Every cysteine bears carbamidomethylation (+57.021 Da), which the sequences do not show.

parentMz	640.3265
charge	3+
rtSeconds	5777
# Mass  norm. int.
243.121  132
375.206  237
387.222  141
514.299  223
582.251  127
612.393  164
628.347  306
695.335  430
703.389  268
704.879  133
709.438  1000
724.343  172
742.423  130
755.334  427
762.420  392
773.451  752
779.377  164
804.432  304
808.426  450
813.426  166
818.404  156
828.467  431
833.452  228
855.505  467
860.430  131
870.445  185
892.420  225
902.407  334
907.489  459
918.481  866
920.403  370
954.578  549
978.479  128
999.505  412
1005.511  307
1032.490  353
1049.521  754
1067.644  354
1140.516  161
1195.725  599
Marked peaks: y_7²⁺ at 387.222, y_9 +EM(+15.99) at 1049.521, b_7 at 813.426, b_8 +G at 870.445, b_9 +E at 999.505, y_7-CH4SO at 709.438, y_9-NH3 at 1032.490
Top hit: KEIELAEGEM(+15.99)PGLM(+15.99)ALR
Assignment confidence: strong, 90%
PTMs: oxidation on M10 and oxidation on M14; Chemical formula: C81H139N21O28S2; Monoisotopic mass: 1917.9540 Da; Precursor error: +1.9 ppm; Share of listed intensity explained: 22%; Bonds covered: 4 of 16; Observed mass: 1917.958 Da; Order not fixed by the main ion series: K1-E7, P11-R17

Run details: Species in the dataset: Homo sapiens and Toxoplasma gondii RH. Experimental condition: strain: RH AP2XII-1 mAID / AP2XI-2 mAID; material: infected human foreskin fibroblast cells; genotype: AP2XII-1 and AP2XI-2 conditional double knockdown (auxin-inducible degron); treatment: indole-3-acetic acid (AP2 depletion); time: 48 h; medium: DMEM with 10% fetal bovine serum. The enzyme used for digestion was trypsin. Spectra were acquired on Q Exactive HF.